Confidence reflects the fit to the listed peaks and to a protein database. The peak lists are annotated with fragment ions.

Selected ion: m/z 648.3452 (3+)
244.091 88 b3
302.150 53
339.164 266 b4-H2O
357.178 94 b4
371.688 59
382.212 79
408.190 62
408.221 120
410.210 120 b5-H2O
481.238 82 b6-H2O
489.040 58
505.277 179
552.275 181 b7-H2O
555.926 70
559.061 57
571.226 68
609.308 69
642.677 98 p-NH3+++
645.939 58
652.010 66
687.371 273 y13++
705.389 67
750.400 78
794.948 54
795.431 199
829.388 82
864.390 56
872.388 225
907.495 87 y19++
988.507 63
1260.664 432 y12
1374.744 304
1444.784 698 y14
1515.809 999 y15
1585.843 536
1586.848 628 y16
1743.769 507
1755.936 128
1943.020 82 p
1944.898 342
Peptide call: EGGLAAAINALDAHGGPPRR
Confidence in the match: 90%
Runners-up: none
Modified residues: none
Formula: C82H135N29O26
Calculated mass: 1942.0133 Da
Backbone bonds with an ion: 7 of 19
Protein's organism: Caulobacter vibrioides
Residues whose order the peaks leave open: N9-R20

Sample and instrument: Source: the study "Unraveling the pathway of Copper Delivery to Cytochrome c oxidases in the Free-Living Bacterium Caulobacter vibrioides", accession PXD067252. Derived from Caulobacter vibrioides NA1000. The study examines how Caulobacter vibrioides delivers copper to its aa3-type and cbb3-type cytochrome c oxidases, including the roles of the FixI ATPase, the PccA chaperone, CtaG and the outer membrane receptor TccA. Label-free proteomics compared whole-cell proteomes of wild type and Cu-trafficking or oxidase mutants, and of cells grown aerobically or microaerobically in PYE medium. Digestion of the proteins employed trypsin. Run on timsTOF Pro.